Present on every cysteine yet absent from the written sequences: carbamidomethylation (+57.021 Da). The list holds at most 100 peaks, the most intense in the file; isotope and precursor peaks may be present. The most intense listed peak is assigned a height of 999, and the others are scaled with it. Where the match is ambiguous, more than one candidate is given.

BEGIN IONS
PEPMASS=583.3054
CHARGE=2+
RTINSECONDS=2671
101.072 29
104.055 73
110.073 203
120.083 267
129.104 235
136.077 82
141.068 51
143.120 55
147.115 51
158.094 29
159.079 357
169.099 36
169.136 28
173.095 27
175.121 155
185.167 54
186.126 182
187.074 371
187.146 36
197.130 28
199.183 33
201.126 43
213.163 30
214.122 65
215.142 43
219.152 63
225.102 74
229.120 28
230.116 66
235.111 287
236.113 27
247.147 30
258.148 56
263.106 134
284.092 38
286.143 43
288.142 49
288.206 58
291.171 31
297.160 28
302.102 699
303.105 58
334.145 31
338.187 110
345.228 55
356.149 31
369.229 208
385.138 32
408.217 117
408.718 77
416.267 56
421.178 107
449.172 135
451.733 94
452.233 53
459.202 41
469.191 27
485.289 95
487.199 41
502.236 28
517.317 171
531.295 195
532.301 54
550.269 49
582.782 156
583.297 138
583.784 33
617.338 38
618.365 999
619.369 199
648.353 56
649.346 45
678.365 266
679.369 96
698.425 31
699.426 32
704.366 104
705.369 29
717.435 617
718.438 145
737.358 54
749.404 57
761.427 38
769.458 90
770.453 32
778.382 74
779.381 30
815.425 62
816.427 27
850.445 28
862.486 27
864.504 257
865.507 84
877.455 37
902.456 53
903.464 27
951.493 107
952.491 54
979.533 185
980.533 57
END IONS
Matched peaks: y1+ +R = 175.121, y2+ +L = 288.206, y3+ +Q = 416.267, y4+ +T = 517.317, y5+ +T = 618.365, y6+ +V = 717.435, y7+ +F = 864.504, y8+ +D = 979.533, b2+ +DA = 187.074, b3+ +D = 302.102, b4+ +F = 449.172, y1-NH3+ = 158.094, y6-H2O+ = 699.426, b3-H2O+ = 284.092, a2+ = 159.079, a4+ = 421.178, internal VT = 201.126, internal FV-CO = 219.152, internal TQ = 230.116, internal DF-CO = 235.111, internal FV = 247.147, internal DF = 263.106, internal ADF = 334.145, Imm-Q = 101.072, Imm-F = 120.083, internal DF-CO isotope = 236.113, b3+ isotope = 303.105, y5+ isotope = 619.369, y6+ isotope = 718.438, y7+ isotope = 865.507, y8+ isotope = 980.533
Plausible peptides:
* DADFVTTQLR, 0.99
Formula: C50H80N14O18; Monoisotopic mass: 1164.5775 Da; Share of listed intensity explained: 55%; Bonds covered: 8 of 9; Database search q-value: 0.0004; Protein: 6-phospho-beta-glucosidase (RAK27_07060, A0AAW9JP56); Residues: 80-89; Protein's organism: Carnobacterium maltaromaticum

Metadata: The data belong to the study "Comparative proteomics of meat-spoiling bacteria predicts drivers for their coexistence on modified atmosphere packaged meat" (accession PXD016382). Sample conditions: material: bacterial cells; medium: meat simulation medium; time: exponential growth phase. Digestion: trypsin. Instrument used: Q Exactive HF-X. Fragmentation used: HCD.